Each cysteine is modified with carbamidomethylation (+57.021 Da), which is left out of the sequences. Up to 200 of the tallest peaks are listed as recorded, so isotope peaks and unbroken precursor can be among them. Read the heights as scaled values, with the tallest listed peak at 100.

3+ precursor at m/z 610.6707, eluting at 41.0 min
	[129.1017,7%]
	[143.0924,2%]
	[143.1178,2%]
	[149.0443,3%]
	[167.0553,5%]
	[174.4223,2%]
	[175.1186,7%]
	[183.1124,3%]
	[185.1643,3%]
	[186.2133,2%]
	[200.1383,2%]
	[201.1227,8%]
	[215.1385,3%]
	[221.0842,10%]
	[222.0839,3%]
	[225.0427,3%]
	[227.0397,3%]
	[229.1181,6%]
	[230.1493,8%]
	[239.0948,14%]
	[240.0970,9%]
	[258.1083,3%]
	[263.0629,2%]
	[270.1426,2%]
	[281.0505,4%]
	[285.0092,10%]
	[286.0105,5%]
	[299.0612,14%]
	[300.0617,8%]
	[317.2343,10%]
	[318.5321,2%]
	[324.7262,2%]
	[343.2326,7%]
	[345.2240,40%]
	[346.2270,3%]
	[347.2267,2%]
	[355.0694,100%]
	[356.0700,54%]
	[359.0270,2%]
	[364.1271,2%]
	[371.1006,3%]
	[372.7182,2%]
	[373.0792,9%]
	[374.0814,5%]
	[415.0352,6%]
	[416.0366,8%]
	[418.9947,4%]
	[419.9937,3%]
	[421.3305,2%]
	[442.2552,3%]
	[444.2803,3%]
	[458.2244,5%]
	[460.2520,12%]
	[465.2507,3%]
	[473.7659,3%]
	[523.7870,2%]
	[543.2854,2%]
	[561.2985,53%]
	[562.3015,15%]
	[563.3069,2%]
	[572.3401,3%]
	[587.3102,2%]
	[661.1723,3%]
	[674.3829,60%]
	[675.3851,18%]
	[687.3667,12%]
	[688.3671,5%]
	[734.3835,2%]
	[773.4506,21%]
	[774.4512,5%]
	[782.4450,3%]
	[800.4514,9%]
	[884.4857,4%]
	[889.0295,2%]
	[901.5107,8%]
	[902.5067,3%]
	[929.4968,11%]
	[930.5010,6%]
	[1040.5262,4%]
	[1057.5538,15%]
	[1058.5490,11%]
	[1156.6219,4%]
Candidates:
  TKITQDLEQVITDGLR 99%
Mods: none
Calculated mass: 1828.9894 Da
Share of listed intensity explained: 54%
Cleavages seen: 13 of 15
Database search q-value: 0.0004
Neutral mass: 1828.990 Da
Stretches of unproven order: T1-K2, G14-L15
Fragment annotation: 175.1186 (y1) | 201.1227 (int(DL-CO)) | 215.1385 (int(IT)) | 229.1181 (int(DL)) | 230.1493 (b2) | 240.0970 (int(EQ-H2O)) | 258.1083 (int(EQ)) | 343.2326 (b3) | 345.2240 (y3) | 346.2270 (y3 isotope) | 442.2552 (y8-H2O^2+) | 444.2803 (b4) | 458.2244 (int(ITQD)) | 460.2520 (y4) | 465.2507 (b8^2+) | 543.2854 (y5-H2O) | 561.2985 (y5) | 562.3015 (y5 isotope) | 563.3069 (y5 2nd isotope) | 572.3401 (b5) | 674.3829 (y6) | 675.3851 (y6 isotope) | 687.3667 (b6) | 688.3671 (b6 isotope) | 734.3835 (b13-H2O^2+) | 773.4506 (y7) | 774.4512 (y7 isotope) | 782.4450 (b7-H2O) | 800.4514 (b7) | 884.4857 (y8-NH3) | 901.5107 (y8) | 902.5067 (y8 isotope) | 929.4968 (b8) | 930.5010 (b8 isotope) | 1040.5262 (b9-NH3) | 1057.5538 (b9) | 1058.5490 (b9 isotope) | 1156.6219 (b10)

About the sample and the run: The sample was digested using trypsin. Data acquired on Orbitrap Fusion.